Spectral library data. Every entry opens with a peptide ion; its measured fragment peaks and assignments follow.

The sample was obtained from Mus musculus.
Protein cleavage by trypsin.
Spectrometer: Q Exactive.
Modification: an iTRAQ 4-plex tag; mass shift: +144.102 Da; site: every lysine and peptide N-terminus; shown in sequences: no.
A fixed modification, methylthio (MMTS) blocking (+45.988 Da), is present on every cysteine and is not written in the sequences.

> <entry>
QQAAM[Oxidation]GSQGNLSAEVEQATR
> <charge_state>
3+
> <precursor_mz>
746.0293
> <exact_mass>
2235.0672
	101.071 19 "immonium Q"
	102.055 17 "immonium E"
	112.087 8 "immonium R-NH3"
	120.081 7
	129.066 11
	131.082 9
	136.076 15
	145.109 19 "whole tag"
	145.114 7
	155.082 8
	158.092 18 "y1-NH3"
	159.077 12
	169.061 5
	171.076 5
	173.092 7
	175.119 34 "y1"
	181.061 5
	183.113 16
	201.087 13
	201.123 12
	212.103 5
	213.087 8
	227.214 100
	229.118 8
	229.208 95
	233.222 98
	238.082 4
	240.098 15
	240.134 6
	241.082 4
	245.171 4 "a1"
	253.093 7
	258.108 4
	259.140 6 "y2-NH3"
	270.108 3 "internal SAE-H2O"
	273.167 19 "b1"
	276.167 3 "y2"
	288.119 9 "internal SAE"
	290.195 2
	291.215 15
	303.177 3
	311.134 4
	312.155 3
	323.215 13
	343.136 5
	347.204 3 "y3"
	348.237 2
	357.177 2 "internal VEQ"
	369.178 2
	374.180 2
	401.226 22 "b2"
	404.300 3
	421.208 6
	444.269 4 "a3"
	472.263 32 "b3"
	475.262 3 "y4"
	515.306 2 "a4"
	526.275 3 "b4-NH3"
	537.241 3
	543.301 28 "b4"
	565.200 4
	604.305 3 "y5"
	626.338 3 "b5-CH4SO"
	703.373 4 "y6"
Match confidence: 99%

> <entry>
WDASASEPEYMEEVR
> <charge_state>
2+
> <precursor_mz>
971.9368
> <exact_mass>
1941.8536
	110.072 3
	120.081 3
	136.076 7 "immonium Y"
	145.110 29 "whole tag"
	145.114 9
	158.045 8
	158.093 6 "y1-NH3"
	175.119 25 "y1"
	201.168 3
	203.066 5
	227.103 11
	228.182 6
	229.208 89
	231.062 18
	231.216 100
	256.166 6
	273.072 11
	274.188 22 "y2"
	291.215 64
	303.194 4 "a1"
	331.189 12 "b1"
	342.093 4
	345.227 3
	360.237 11
	362.252 8
	370.089 6
	388.099 48
	390.166 11 "internal PEY"
	401.240 3
	402.249 4
	403.230 8 "y3"
	416.228 8
	446.216 40 "b2"
	455.178 7
	473.188 25
	483.173 5
	501.184 62
	517.254 12 "b3"
	572.221 61
	576.291 3 "a4"
	586.275 17 "b4-H2O"
	592.277 3
	604.286 18 "b4"
	643.258 19
	650.252 3 "internal PEYME"
	657.310 9 "b5-H2O"
	663.314 5 "y5"
	692.352 6
	740.320 6 "y13-H2O++"
	744.345 7 "b6-H2O"
	762.354 5 "b6"
	779.294 5 "internal PEYMEE"
	826.379 15 "y6"
	873.388 3 "b7-H2O"
	891.399 7 "b7"
	1035.447 3 "y8-NH3"
	1052.474 45 "y8"
	1181.518 3 "y9"
	1268.546 14 "y10"
	1339.586 10 "y11"
	1426.617 11 "y12"
	1497.657 13 "y13"
	1612.680 7 "y14"
	1798.750 5
Match confidence: 99%